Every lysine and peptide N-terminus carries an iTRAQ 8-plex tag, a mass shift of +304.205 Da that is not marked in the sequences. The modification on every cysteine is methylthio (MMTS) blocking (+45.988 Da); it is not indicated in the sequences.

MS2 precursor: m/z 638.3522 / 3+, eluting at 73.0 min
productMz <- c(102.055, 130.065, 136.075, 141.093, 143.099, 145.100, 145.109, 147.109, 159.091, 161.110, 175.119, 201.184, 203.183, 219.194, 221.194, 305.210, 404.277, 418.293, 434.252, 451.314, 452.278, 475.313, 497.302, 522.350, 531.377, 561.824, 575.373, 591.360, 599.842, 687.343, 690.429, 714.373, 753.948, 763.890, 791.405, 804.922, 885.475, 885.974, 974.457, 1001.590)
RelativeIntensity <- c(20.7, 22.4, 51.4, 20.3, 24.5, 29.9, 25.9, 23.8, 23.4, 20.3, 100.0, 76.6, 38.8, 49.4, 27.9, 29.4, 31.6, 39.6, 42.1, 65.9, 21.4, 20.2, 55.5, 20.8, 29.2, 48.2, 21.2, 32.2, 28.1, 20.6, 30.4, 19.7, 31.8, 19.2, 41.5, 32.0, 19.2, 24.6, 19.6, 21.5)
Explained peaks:
  175.119 y1+ +R
  591.360 y5+
  690.429 y6+ +V
  497.302 y8++ +FR
  561.824 y9++ +E
  434.252 b1+ +E
  791.405 b4+ +LED
  763.890 b10++
  102.055 immonium E
  305.210 intact tag
Peptide call: ELEDEFRVFGVLR 0.99
Molecular formula: C80[13C]7H137N22[15N]O25
Calculated mass: 1912.0361 Da
Error: -0.7 ppm
Bonds covered: 7 of 12
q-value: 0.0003
Measured neutral mass: 1912.035 Da
Residues the ladder does not order: L2-D4, F6-R7, F9-G10, V11-L12

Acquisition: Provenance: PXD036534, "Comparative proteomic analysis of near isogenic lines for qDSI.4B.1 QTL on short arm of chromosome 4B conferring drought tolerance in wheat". The sample is from Triticum aestivum. Conditions of this sample: strain: near-isogenic line pair qDSI.4B.1-8; material: flag leaf; time: 7 days after anthesis; fraction: 8. The enzyme used for digestion was trypsin. What were the spectra measured on? Q Exactive HF.